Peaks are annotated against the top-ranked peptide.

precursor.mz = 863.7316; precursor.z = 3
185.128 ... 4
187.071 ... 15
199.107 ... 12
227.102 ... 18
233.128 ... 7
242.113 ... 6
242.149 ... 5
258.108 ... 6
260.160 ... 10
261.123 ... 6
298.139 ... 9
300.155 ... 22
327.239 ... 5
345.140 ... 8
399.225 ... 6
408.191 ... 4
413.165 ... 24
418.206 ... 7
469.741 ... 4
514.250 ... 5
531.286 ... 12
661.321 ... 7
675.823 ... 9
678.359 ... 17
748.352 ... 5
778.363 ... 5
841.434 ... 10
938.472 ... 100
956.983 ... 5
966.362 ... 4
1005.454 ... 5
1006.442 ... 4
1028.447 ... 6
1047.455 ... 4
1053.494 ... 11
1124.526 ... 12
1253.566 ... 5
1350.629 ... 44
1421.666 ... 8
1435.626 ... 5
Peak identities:
418.21	y3+
531.29	y4+
678.36	y5+
841.43	y6+
938.47	y7+
469.74	y7++
1053.49	y8+
1124.53	y9+
1253.57	y10+
1350.63	y11+
675.82	y11++
1421.67	y12+
187.07	b2+
300.16	b3+
399.23	b4+
514.25	b5+
661.32	b6+
748.35	b7+
1005.45	b9+
185.13	int AL
199.11	int PE-CO
227.10	int PE
233.13	int PY-CO
242.15	int IQ
258.11	int EQ
261.12	int PY
298.14	int APE
345.14	int SEQ
408.19	int PYF
413.17	int PEAD
Best hit: DALVDFSEQYAPEADPYFIQDR
P(correct): 99%
Modifications: none
Molecular formula: C117H165N27O40
Backbone bonds with an ion: 17 of 21

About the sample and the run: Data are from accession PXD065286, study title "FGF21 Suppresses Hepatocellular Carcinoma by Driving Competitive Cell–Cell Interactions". Sample species: Canis lupus familiaris. Recorded for this sample: strain: MDCK; material: cells; genotype: FLAG-tagged ASK1 stable expression with tetracycline-inducible Scrib shRNA; extract: biotin switch, anti-FLAG immunoprecipitation of ASK1, trypsin digest. Peptides were produced with trypsin as the protease. Instrument | Q Exactive.